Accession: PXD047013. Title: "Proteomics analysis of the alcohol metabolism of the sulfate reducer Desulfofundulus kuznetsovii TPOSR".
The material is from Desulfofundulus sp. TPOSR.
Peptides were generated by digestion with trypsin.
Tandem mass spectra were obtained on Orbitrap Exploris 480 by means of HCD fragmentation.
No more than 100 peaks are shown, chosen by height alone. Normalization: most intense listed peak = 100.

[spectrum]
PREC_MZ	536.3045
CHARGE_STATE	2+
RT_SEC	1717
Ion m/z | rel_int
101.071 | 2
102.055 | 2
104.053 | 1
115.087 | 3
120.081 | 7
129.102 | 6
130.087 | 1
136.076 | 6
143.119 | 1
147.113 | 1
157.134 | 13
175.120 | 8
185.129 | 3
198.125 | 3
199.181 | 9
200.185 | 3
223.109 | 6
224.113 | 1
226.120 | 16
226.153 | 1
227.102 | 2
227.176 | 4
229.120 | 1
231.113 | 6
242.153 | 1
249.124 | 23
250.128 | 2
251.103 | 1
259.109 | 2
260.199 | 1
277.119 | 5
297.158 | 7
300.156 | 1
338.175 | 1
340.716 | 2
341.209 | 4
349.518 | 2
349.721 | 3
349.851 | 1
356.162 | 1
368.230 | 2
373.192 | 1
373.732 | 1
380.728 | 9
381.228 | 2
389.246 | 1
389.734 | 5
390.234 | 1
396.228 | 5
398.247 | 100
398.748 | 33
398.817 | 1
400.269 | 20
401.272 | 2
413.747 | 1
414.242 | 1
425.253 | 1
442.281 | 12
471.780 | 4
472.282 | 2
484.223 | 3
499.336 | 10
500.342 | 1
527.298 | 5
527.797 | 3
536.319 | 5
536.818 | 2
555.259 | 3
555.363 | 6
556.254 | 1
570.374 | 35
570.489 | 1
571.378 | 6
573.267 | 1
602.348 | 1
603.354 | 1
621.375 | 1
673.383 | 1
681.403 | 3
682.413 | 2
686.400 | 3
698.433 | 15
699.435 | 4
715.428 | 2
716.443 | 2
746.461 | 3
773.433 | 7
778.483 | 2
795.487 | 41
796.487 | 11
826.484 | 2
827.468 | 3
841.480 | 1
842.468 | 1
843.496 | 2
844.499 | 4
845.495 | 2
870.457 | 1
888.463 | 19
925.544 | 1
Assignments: 175.12 [y1 +R], 400.27 [y3 +PK], 499.34 [y4 +V], 570.37 [y5 +A], 698.43 [y6 +Q], 349.72 [y6^2], 795.49 [y7 +P], 398.25 [y7^2], 471.78 [y8^2 +F], 277.12 [b2 +EF], 573.27 [b5 +PQA], 681.40 [y6-NH3], 341.21 [y6-NH3^2], 389.73 [y7-NH3^2], 259.11 [b2-H2O], 356.16 [b3-H2O], 484.22 [b4-H2O], 555.26 [b5-H2O], 102.06 [a1], 249.12 [a2], 527.30 [prec-H2O^2], 198.13 [int(PQ-CO)], 226.12 [int(PQ)], 297.16 [int(PQA)], 396.23 [int(PQAV)], 621.38 [int(PQAVPK)], 101.07 [Imm-Q], 120.08 [Imm-F], 250.13 [a2 iso1], 390.23 [y7-NH3^2 iso1], 398.75 [y7^2 iso1], 401.27 [y3 iso1], 472.28 [y8^2 iso1], 500.34 [y4 iso1], 527.80 [prec-H2O^2 iso1], 571.38 [y5 iso1], 699.44 [y6 iso1], 796.49 [y7 iso1]
Best hit: EFPQAVPKR - confident
Chemical formula: C49H78N14O13; Measured neutral mass: 1070.594 Da; Cleavage: one end was not made by the enzyme